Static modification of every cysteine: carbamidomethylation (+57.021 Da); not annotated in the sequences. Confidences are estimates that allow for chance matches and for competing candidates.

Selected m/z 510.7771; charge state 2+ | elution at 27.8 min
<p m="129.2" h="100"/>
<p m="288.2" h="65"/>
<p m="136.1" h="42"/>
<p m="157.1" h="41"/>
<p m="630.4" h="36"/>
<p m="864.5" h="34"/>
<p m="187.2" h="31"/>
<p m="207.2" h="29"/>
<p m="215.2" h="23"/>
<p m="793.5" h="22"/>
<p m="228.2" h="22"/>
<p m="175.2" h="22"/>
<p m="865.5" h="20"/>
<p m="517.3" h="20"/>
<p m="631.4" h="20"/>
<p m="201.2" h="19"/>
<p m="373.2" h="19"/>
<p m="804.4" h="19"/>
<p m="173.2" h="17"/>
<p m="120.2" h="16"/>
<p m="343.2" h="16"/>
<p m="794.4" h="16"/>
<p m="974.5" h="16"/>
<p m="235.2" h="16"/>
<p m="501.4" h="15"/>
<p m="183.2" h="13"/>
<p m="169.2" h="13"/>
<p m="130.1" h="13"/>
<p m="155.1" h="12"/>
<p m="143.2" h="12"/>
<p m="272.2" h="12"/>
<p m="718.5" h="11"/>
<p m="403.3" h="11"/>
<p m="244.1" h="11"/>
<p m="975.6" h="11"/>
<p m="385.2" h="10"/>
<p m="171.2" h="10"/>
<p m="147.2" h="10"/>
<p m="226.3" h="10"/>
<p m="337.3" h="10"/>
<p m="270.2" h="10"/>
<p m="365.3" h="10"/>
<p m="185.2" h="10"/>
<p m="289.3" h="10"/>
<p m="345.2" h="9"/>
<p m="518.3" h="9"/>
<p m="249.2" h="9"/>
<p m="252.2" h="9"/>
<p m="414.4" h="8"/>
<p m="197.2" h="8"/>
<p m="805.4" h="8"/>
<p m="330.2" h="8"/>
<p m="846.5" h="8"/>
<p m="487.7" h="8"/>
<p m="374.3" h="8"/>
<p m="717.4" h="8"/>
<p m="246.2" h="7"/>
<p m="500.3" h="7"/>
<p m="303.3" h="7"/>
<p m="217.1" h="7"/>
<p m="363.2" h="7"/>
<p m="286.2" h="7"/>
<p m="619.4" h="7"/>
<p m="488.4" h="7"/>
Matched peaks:
175.2	y(1)
288.2	y(2)
403.3	y(3)
517.3	y(4)
630.4	y(5)
793.5	y(6)
864.5	y(7)
157.1	b(2)
228.2	b(3)
846.5	b(8)
270.2	y(2)-H2O
385.2	y(3)-H2O
500.3	y(4)-NH3
373.2	b(4)-H2O
129.2	a(2)
363.2	a(4)
136.1	immonium Y
518.3	y(4) iso1
631.4	y(5) iso1
865.5	y(7) iso1
ID: GVAYLNDIR
ID confidence: 99%
Elemental formula: C45H73N13O14 | Theoretical neutral mass: 1019.5400 Da | Error: -0.3 ppm | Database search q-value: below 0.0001 | Residues whose order the peaks leave open: G1-V2

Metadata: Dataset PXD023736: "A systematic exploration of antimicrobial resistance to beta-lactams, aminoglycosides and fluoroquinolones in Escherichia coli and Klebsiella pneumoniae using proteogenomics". organism=Escherichia coli. Sample conditions: material: cell pellet; medium: Mueller-Hinton II broth; time: overnight culture. The peptides come from proteins digested with trypsin. Instrument: Orbitrap Fusion Lumos; fragmentation: HCD. Fragment tolerance: 0.5 m/z.